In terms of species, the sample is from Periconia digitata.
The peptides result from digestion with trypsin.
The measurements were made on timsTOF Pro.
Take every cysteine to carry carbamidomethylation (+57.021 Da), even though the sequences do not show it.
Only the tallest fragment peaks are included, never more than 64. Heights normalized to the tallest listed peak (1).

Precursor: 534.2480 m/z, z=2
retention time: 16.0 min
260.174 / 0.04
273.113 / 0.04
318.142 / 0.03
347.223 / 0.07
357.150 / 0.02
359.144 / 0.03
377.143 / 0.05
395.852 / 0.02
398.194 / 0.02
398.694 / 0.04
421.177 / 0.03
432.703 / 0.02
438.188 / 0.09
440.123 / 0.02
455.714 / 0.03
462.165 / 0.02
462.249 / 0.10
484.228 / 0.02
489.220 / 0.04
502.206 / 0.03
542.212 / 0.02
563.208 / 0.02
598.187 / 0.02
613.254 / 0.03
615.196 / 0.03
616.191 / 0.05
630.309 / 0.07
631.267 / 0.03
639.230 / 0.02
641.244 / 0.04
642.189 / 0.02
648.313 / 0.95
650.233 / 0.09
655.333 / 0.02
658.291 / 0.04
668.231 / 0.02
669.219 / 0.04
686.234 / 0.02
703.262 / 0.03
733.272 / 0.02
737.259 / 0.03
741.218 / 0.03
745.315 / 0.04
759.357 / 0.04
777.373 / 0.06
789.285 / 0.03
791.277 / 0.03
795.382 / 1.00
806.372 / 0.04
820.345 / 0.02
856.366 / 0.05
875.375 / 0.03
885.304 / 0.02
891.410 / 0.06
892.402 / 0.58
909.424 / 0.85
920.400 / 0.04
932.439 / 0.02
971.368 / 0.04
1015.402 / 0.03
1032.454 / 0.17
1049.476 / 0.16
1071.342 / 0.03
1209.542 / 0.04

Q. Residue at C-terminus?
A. Lysine, K.

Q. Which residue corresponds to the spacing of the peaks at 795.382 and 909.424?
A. The residue mass of asparagine (N) is 114.043, which matches the gap of 114.042.

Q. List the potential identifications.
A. GTNFDADSIK (very high, 99%)

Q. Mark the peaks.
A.
m/z 347.223: y3
m/z 462.249: y4
m/z 648.313: y6
m/z 795.382: y7
m/z 398.194: y7^2
m/z 909.424: y8
m/z 273.113: b3
m/z 630.309: y6-H2O
m/z 777.373: y7-H2O
m/z 891.410: y8-H2O
m/z 892.402: y8-NH3
m/z 703.262: b7-H2O
m/z 791.277: b8-NH3
m/z 377.143: internal NFD

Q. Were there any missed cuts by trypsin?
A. No missed cleavages.

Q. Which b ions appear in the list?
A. b3.

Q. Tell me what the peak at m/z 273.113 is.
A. The peak at m/z 273.113 comes from b3, that is, the first 3 residues (GTN), charge 1+.

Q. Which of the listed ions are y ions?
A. y3, y4, y6, y7 and y8.